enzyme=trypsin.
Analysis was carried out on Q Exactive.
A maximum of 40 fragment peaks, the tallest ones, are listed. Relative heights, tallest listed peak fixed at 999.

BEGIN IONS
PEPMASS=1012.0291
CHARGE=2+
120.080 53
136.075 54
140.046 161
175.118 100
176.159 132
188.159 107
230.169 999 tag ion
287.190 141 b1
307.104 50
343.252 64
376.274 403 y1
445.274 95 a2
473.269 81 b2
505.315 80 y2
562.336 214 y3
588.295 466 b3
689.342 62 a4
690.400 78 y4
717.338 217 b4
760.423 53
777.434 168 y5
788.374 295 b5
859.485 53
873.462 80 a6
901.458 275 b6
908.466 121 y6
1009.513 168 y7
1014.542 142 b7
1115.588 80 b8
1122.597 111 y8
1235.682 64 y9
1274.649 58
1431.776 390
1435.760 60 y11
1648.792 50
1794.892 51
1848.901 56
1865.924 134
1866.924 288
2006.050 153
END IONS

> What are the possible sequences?
(+229.16)-GWDEALLTMSQGEK(+229.16)
Match confidence: high

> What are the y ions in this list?
y1, y2, y3, y4, y5, y6, y7, y8, y9 and y11.

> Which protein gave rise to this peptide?
peptidylprolyl isomerase (NEMVEDRAFT_v1g129106, A7SRS8), residues 175 to 188.

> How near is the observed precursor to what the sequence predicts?
The m/z calculates to 1012.0322, so the error is -3.0 ppm.